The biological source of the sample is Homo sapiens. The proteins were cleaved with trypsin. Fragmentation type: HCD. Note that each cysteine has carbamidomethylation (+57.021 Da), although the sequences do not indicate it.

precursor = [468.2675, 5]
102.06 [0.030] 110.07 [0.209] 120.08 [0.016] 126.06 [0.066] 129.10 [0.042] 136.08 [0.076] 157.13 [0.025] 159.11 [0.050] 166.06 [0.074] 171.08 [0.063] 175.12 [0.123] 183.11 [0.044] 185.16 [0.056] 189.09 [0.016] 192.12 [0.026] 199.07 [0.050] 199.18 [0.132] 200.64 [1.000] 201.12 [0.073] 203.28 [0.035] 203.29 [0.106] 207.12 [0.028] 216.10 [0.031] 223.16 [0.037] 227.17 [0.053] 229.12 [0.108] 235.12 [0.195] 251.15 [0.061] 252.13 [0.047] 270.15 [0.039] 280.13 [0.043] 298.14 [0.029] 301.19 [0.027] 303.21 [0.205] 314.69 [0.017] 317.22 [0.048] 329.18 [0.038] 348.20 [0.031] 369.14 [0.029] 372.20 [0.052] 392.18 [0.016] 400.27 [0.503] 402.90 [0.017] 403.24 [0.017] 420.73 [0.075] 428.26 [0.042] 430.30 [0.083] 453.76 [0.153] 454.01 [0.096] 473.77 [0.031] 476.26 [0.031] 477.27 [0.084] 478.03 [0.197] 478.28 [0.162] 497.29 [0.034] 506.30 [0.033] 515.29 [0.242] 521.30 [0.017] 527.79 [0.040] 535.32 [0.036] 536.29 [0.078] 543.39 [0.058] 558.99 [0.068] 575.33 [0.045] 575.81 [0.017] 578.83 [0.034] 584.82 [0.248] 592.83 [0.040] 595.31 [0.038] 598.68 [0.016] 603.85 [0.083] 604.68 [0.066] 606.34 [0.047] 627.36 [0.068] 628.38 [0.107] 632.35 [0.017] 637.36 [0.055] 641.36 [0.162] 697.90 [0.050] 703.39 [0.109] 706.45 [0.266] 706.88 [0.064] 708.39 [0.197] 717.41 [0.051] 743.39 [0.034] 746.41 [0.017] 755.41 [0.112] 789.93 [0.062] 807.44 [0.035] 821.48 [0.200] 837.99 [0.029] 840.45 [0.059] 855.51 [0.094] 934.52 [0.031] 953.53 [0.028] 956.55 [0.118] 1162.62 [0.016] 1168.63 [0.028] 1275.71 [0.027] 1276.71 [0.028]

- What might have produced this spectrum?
  ESVLPHLQVQHLTGGLIDPKR
Conf.: 0.99

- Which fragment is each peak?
  175.12 y1 +R, 303.21 y2 +K, 400.27 y3 +P, 200.64 y3++, 515.29 y4 +D, 628.38 y5 +I, 314.69 y5++, 855.51 y8 +GGL, 428.26 y8++, 956.55 y9 +T, 535.32 y10++ +L, 603.85 y11++ +H, 402.90 y11+++, 717.41 y13++ +VQ, 521.30 y14+++ +Q, 837.99 y15++ +L, 558.99 y15+++, 604.68 y16+++ +H, 192.12 y3-NH3++, 497.29 y4-H2O, 199.07 b2-H2O, 298.14 b3-H2O, 789.93 b15-H2O++, 102.06 a1, 189.09 a2, 216.10 int(TGG), 329.18 int(LTGG), 348.20 int(LPH), 476.26 int(PHLQ), 478.28 int(HLQV), 575.33 int(PHLQV), 703.39 int(PHLQVQ), 110.07 Imm-H, 403.24 y11+++ 13C

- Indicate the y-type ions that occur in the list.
  y1, y2, y3, y4, y5, y8, y9, y10, y11, y13, y14, y15 and y16.

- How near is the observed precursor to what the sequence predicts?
  Against the calculated m/z of 468.2666, the error is +2.0 ppm.